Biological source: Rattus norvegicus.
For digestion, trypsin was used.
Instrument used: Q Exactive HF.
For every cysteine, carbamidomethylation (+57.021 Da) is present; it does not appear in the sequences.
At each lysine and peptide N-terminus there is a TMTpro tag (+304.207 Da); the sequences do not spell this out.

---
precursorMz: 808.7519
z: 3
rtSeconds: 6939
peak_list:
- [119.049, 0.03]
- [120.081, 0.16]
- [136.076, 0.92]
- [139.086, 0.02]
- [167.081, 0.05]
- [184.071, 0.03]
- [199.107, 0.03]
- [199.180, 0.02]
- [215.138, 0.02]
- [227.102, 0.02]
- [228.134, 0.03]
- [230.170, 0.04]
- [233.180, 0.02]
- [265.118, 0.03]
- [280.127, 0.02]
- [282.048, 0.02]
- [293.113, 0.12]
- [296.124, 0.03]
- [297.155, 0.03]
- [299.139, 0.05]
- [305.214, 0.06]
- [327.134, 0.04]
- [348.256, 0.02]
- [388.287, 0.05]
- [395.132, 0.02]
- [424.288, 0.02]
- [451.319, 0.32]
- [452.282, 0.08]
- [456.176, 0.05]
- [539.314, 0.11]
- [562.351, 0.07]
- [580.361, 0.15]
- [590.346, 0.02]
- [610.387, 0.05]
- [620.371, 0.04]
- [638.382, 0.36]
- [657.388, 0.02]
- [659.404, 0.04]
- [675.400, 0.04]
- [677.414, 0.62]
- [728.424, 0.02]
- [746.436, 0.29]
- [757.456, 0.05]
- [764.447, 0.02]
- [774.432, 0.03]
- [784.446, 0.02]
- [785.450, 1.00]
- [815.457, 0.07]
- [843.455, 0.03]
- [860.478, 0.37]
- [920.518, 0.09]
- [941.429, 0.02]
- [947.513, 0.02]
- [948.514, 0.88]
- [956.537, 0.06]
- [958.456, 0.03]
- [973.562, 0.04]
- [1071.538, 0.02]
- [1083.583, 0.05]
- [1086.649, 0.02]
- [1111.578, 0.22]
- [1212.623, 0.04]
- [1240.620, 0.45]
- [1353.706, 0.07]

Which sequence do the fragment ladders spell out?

The precursor at m/z 808.7519 with charge 3+ has a neutral mass of 2423.234 Da.

y ladder from the C-terminus, baseline water + proton = 19.018:
y1 451.319: +432.301 = K(+304.21)
y2 580.361: +129.042 = E
y3 677.414: +97.053 = P
y 958.456: +281.042 = a gap that this step does not resolve
y 1071.538: +113.082 = L/I
Spacing between the final y ion and MH+: 1352.70 = a gap that this step does not resolve

The b series goes from the N-terminus, and its starting value is a proton (1.007):
b1 452.282: +451.275 = F with the terminal +304.21
b2 539.314: +87.032 = S
b3 638.382: +99.068 = V
b4 785.450: +147.068 = F
b5 948.514: +163.064 = Y
b6 1111.578: +163.064 = Y
b7 1240.620: +129.042 = E
b8 1353.706: +113.086 = L/I

What the steps support is FSVFYYELL[gap 281.042]PEK; they leave the rest open. L stands for leucine or isoleucine, which have the same mass.

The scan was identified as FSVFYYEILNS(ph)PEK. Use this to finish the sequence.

281.042 = NS(ph) (calculated 281.041)
Peptide mass: 2423.231 Da (calculated).

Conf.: 0.99
Marked peaks:
- y1 +K, 451.319
- y2 +E, 580.361
- y3 +P, 677.414
- y5 +NS(ph), 958.456
- y6 +L, 1071.538
- b1 +F, 452.282
- b2 +S, 539.314
- b3 +V, 638.382
- b4 +F, 785.450
- b5 +Y, 948.514
- b6 +Y, 1111.578
- b7 +E, 1240.620
- b8 +I, 1353.706
- y2-H2O, 562.351
- y3-H2O, 659.404
- y4-H3PO4, 746.436
- y5-H3PO4, 860.478
- y5-NH3, 941.429
- y6-H3PO4, 973.562
- y7-H3PO4, 1086.649
- b3-H2O, 620.371
- a1, 424.288
- a3, 610.387
- a4, 757.456
- a5, 920.518
- a6, 1083.583
- prec^2, 1212.623
- internal PE-CO, 199.107
- internal PE, 227.102
- internal LN, 228.134
- internal YE-CO, 265.118
- internal NS(ph), 282.048
- internal YE, 293.113
- internal YY-CO, 299.139
- internal YY, 327.134
- internal LNS(ph), 395.132
- internal YYE, 456.176
- immonium F, 120.081
- immonium Y, 136.076
- whole tag, 305.214